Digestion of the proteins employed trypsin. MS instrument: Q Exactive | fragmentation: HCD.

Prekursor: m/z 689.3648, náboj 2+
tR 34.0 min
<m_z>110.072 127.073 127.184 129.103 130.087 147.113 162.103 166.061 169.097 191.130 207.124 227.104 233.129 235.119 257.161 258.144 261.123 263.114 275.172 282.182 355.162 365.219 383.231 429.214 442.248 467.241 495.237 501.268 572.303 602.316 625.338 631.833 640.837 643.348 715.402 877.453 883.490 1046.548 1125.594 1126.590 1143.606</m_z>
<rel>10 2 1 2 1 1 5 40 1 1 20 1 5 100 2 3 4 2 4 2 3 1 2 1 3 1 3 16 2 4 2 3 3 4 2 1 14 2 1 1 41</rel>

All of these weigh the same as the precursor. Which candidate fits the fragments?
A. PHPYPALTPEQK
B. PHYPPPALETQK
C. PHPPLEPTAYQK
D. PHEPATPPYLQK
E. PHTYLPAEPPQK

Chosen: A (PHPYPALTPEQK). Matches (b and y ions) = 14 for A, 9 for B, 7 for C, 6 for D and 6 for E.

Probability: 99%
Explained peaks: y1 +K = 147.113; y2 +Q = 275.172; y4 +PE = 501.268; y5 +T = 602.316; y6 +L = 715.402; y8 +PA = 883.490; y8^2+ = 442.248; y9 +Y = 1046.548; y10 +P = 1143.606; y10^2+ = 572.303; y11^2+ +H = 640.837; b2 +PH = 235.119; b4 +PY = 495.237; b8 = 877.453; y1-18 = 129.103; y1-17 = 130.087; y2-18 = 257.161; y2-17 = 258.144; y10-18 = 1125.594; y11-18^2+ = 631.833; a2 = 207.124; a4 = 467.241; int. PA = 169.097; int. PE = 227.104; int. PY-28 = 233.129; int. PY = 261.123; int. PAL = 282.182; int. PEQ = 355.162; int. PALT = 383.231; int. PYPA = 429.214; int. PYPALT = 643.348; H immonium = 110.072; y10-18 isotope = 1126.590